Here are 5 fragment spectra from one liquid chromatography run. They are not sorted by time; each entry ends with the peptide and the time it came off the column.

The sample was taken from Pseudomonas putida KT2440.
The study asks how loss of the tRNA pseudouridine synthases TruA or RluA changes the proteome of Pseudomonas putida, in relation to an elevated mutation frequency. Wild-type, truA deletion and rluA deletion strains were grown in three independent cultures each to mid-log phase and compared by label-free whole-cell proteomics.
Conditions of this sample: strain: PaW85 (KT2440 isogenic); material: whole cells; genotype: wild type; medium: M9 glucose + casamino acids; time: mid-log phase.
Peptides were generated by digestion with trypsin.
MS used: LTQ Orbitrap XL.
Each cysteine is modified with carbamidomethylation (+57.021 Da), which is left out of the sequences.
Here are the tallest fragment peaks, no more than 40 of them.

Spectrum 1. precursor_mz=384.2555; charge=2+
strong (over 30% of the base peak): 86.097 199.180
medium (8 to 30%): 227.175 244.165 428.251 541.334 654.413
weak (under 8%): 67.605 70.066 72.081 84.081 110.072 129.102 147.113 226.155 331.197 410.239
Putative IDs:
* ILIPSPK | high, 99%
Peak assignments:
- 70.07: imm P
- 84.08: imm K-NH3
- 86.10: imm L/I
- 129.10: y1-H2O
- 147.11: y1
- 199.18: a2
- 226.16: y2-H2O
- 227.18: b2
- 244.17: y2
- 331.20: y3
- 410.24: y4-H2O
- 428.25: y4
- 541.33: y5
- 654.41: y6
tR = 95.0 min

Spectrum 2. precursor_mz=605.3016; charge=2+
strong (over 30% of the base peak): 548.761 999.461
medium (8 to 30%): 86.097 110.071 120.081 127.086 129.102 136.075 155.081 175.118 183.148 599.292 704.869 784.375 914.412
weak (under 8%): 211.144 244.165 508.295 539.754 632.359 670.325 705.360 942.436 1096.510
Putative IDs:
* LPGSANAFYNR | high, 99%
Peak assignments:
- 86.10: imm L/I
- 120.08: imm F
- 127.09: internal PG-CO
- 136.08: imm Y
- 155.08: internal PG
- 175.12: y1
- 183.15: a2
- 211.14: b2
- 539.75: y10-H2O++
- 548.76: y10++
- 599.29: y4
- 670.33: y5
- 784.38: y6
- 942.44: y8
- 999.46: y9
- 1096.51: y10
tR = 103.6 min

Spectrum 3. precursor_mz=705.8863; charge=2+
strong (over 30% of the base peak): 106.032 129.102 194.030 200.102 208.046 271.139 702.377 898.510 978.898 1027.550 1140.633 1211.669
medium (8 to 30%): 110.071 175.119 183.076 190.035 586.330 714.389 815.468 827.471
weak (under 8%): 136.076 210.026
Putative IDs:
* AQAIEALQNSPLR | high, 99%
Peak assignments:
- 175.12: y1
- 183.08: b2-NH3
- 200.10: b2
- 271.14: b3
- 586.33: y5
- 714.39: y6
- 827.47: y7
- 898.51: y8
- 1027.55: y9
- 1140.63: y10
- 1211.67: y11
tR = 128.5 min

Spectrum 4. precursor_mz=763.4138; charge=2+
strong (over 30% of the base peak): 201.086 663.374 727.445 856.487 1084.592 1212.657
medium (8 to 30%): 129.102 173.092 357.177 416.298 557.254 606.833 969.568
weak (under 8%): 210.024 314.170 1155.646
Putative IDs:
* AELGADLEPVDRLK | high, 99%
Peak assignments:
- 129.10: y1-H2O
- 173.09: a2
- 201.09: b2
- 314.17: b3
- 357.18: internal LGAD
- 416.30: y3
- 557.25: b6
- 606.83: y11++
- 663.37: y12++
- 727.45: y6
- 856.49: y7
- 969.57: y8
- 1084.59: y9
- 1155.65: y10
- 1212.66: y11
tR = 126.3 min

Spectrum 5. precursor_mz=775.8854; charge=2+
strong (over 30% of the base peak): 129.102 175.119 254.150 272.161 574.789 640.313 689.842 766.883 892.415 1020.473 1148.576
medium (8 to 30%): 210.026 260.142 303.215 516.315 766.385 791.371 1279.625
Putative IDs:
* ATVMKQTCDEVLR | high, 99%
Peak assignments:
- 175.12: y1
- 254.15: b3-H2O
- 260.14: internal MK
- 272.16: b3
- 516.32: y4
- 574.79: y9++
- 640.31: y10++
- 689.84: y11++
- 766.88: prec-H2O++
- 791.37: y6
- 892.42: y7
- 1020.47: y8
- 1148.58: y9
- 1279.63: y10
tR = 77.8 min